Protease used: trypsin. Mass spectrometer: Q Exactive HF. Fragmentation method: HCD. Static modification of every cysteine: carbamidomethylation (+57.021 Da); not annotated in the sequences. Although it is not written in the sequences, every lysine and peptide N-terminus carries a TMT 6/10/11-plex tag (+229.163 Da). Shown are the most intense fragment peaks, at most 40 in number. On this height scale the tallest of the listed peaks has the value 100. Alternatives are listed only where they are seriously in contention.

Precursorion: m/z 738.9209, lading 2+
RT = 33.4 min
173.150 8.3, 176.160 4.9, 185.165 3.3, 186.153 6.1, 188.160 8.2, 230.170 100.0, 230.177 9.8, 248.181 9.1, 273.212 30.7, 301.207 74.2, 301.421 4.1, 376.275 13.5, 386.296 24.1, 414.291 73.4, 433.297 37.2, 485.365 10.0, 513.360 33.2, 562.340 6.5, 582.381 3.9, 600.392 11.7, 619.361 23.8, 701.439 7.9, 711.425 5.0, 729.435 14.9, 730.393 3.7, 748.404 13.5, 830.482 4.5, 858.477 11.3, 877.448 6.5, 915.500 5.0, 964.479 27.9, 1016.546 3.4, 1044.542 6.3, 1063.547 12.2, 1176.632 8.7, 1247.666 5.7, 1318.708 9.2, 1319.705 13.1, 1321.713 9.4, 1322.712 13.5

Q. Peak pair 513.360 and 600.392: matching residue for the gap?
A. Delta = 87.032; match: serine (S) (residue mass 87.032).

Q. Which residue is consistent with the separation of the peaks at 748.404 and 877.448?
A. The peaks are 129.044 apart, matching glutamate (E) with residue mass 129.043.

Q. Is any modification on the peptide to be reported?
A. No, there is none to report.

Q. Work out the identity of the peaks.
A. tag ion = 230.170, a1 = 273.212, b1 = 301.207, y1 = 376.275, a2 = 386.296, b2 = 414.291, y2 = 433.297, a3 = 485.365, b3 = 513.360, y3 = 562.340, b4-H2O = 582.381, b4 = 600.392, y4 = 619.361, a5 = 701.439, b5-H2O = 711.425, b5 = 729.435, y5 = 748.404, a6 = 830.482, b6 = 858.477, y6 = 877.448, b7 = 915.500, y7 = 964.479, a8 = 1016.546, b8 = 1044.542, y8 = 1063.547, y9 = 1176.632

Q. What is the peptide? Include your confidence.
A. {"ALVSEEGEGK": 0.99}

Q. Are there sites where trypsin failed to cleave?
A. Zero.

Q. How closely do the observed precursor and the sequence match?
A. m/z (calc) = 738.9191; error = +2.4 ppm.

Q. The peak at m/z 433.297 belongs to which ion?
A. The peak at m/z 433.297 is assigned to y2, which represents the last 2 residues (GK), charge 1+.